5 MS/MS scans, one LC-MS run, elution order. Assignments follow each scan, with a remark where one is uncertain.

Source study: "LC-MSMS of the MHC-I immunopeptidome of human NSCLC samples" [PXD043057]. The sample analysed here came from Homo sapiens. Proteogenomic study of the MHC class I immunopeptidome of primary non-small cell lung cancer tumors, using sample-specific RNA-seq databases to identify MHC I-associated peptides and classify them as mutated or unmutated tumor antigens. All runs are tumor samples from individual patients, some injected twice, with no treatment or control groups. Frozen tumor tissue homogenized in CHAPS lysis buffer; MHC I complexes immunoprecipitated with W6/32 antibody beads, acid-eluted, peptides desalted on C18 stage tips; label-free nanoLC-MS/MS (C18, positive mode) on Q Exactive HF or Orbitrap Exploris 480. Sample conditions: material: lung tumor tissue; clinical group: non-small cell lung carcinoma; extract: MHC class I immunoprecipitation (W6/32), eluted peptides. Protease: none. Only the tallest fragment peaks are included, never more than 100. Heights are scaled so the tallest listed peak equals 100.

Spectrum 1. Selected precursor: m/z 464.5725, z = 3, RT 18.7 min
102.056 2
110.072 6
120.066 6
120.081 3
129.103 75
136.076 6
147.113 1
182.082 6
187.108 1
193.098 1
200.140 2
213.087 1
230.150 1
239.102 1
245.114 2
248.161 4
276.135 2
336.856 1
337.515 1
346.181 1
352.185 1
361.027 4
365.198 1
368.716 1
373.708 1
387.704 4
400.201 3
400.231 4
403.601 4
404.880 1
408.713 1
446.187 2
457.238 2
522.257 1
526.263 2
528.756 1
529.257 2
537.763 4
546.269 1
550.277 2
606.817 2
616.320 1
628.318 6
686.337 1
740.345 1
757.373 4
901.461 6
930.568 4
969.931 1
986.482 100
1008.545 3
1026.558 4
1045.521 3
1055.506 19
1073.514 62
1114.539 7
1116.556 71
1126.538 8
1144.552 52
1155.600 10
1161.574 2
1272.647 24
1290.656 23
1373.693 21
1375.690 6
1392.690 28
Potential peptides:
#1 RRFENAPDSAKT [high]
Mods: none; Taxon: Homo sapiens
Marked peaks:
  102.056 y1-H2O
  120.066 y1
  120.081 Imm-F
  200.140 AK internal
  213.087 PD internal
  230.150 y2-H2O
  248.161 y2
  352.185 b5++
  387.704 b6++
  628.318 b11-NH3++
  686.337 b5-NH3
  757.373 b6-NH3
  986.482 b8
  1045.521 a9
  1055.506 b9-H2O
  1073.514 b9
  1116.556 a10
  1126.538 b10-H2O
  1144.552 b10
  1272.647 b11

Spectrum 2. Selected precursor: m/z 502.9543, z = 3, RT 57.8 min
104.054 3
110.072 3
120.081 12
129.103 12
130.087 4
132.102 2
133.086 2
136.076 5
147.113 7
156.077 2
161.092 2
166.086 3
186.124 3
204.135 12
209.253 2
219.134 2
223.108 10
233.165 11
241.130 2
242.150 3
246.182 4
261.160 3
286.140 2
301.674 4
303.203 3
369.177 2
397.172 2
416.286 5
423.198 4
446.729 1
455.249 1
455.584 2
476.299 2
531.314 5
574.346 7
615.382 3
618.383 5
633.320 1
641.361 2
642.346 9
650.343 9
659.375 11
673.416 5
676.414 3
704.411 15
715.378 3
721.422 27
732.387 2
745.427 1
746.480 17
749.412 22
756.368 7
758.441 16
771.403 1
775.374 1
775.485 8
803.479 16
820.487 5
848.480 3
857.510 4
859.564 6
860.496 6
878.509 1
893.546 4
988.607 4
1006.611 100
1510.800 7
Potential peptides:
#1 KRFSMVVQDGIVK [very high]
Mods: none; Taxon: Homo sapiens
Marked peaks:
  104.054 Imm-M
  120.081 Imm-F
  129.103 y1-H2O
  130.087 y1-NH3
  147.113 y1
  246.182 y2
  286.140 DGI internal
  416.286 y4
  531.314 y5
  633.320 b5-NH3
  641.361 y6-H2O
  642.346 y6-NH3
  650.343 b5
  659.375 y6
  721.422 a6
  732.387 b6-NH3
  749.412 b6
  758.441 y7
  820.487 a7
  848.480 b7
  857.510 y8
Probable co-eluting peptide: TRVFSLVGK [z=2] - y2 204.135, y3 303.203, b6 704.411, b7 803.479, b8 860.496

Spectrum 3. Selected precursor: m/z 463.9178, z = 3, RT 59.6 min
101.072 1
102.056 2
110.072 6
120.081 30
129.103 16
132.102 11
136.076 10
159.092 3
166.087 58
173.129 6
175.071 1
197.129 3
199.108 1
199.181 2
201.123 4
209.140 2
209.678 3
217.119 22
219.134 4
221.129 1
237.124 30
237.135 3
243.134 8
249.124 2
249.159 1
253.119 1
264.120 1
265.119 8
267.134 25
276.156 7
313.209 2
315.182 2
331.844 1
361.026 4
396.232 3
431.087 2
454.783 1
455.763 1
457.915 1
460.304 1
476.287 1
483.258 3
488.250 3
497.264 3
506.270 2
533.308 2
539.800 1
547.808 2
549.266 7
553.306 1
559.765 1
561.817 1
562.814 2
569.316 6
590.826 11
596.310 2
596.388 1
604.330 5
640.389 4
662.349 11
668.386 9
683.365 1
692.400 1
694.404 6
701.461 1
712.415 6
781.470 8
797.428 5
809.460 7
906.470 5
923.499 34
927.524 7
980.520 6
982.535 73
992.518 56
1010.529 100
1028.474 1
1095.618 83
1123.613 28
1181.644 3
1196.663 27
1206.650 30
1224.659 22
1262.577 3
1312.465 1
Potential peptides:
#1 RRHYPVNSITF [high]
Mods: none; Taxon: Homo sapiens
Marked peaks:
  110.072 Imm-H
  120.081 Imm-F
  136.076 Imm-Y
  166.087 y1
  173.129 SI-CO internal
  197.129 PV internal
  201.123 SI internal
  249.124 y2-H2O
  267.134 y2
  313.209 b2
  457.915 precursor-H2O+++
  553.306 b9-H2O++
  596.310 b4-NH3
  662.349 y6-H2O
  809.460 b6
  906.470 b7-NH3
  923.499 b7
  982.535 a8
  992.518 b8-H2O
  1010.529 b8
  1095.618 a9
  1123.613 b9
  1196.663 a10
  1206.650 b10-H2O
  1224.659 b10

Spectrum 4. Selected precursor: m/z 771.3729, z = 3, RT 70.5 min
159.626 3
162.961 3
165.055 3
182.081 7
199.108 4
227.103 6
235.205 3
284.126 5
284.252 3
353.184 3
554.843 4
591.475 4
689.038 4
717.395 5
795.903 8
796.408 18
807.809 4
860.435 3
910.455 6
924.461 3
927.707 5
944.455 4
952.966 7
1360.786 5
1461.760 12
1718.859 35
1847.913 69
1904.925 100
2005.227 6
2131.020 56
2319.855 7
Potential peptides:
#1 AASPREEPRAPWIEQEGPEY [moderate]
#2 AIPRMEPREPWVEQEGPQY [very low]
The fragments do not clearly separate these candidates.
Marked peaks (best match):
  182.081 y1
  199.108 EP-CO internal
  227.103 EP internal
  284.126 EGP internal
  795.903 b14++
  924.461 b16++
  944.455 b17-NH3++
  952.966 b17++
  1461.760 b13
  1718.859 b15
  1847.913 b16
  1904.925 b17
  2131.020 b19

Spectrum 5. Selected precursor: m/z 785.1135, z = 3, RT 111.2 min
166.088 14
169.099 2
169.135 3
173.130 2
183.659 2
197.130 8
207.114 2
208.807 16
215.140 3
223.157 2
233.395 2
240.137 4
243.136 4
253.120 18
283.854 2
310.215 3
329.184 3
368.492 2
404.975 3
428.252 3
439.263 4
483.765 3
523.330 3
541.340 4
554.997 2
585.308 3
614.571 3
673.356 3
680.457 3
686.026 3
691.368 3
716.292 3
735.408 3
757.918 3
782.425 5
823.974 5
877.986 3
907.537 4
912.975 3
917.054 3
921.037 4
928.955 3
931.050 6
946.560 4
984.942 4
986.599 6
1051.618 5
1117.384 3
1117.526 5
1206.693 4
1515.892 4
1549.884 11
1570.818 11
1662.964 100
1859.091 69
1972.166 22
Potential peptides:
#1 EKAKPALEDLRQGLLPVLESF [high]
Mods: none; Taxon: Homo sapiens
Marked peaks:
  166.088 y1
  169.099 PA internal
  169.135 PV-CO internal
  197.130 PV internal
  215.140 LE-CO internal
  240.137 b2-H2O
  243.136 LE internal
  253.120 y2
  310.215 LPV internal
  329.184 b3
  673.356 y6-H2O
  691.368 y6
  735.408 y13-NH3++
  921.037 b17-H2O++
  986.599 b18++
  1549.884 b14
  1662.964 b15
  1859.091 b17
  1972.166 b18